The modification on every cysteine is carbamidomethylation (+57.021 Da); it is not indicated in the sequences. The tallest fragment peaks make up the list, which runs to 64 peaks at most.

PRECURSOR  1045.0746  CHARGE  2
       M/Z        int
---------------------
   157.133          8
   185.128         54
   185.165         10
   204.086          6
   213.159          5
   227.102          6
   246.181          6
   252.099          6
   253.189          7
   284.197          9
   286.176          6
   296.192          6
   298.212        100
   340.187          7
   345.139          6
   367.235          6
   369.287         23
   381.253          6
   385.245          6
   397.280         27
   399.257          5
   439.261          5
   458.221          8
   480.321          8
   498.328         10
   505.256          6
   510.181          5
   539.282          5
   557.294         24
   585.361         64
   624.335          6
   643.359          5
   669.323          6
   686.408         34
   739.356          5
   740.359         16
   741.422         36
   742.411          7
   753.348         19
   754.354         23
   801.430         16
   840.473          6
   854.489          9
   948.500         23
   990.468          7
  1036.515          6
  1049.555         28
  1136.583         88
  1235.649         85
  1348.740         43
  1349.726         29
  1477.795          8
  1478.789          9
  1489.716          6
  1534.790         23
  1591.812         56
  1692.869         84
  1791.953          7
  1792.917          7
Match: LALVTGGEIVSTFDTPELVK
Probability: 0.99
Could also be: nothing close
Modifications: none; Elemental formula: C95H157N21O31; Precursor mass error: -0.4 ppm; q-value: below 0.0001; From protein: T-complex protein 1 subunit beta (NEZAVI_LOCUS15878, A0A9P0HVV9); Position in protein: 322-341; Protein's organism: Nezara viridula
Peaks accounted for:
mz,ion
246.18,y2
585.36,y5
686.41,y6
801.43,y7
948.50,y8
1049.56,y9
1136.58,y10
1235.65,y11
1348.74,y12
1477.80,y13
1534.79,y14
1591.81,y15
1692.87,y16
1791.95,y17
185.13,b2
298.21,b3
397.28,b4
498.33,b5
741.42,b8
854.49,b9
480.32,b5-H2O
157.13,a2
369.29,a4
185.17,internal LV-CO
213.16,internal LV
227.10,internal PE
284.20,internal ALV
340.19,internal PEL
345.14,internal TGGE
385.25,internal ALVT
1478.79,y13 13C

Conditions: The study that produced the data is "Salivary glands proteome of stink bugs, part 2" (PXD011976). Species sampled: Nezara viridula. Digestion was done with trypsin. Data acquired on Q Exactive Plus.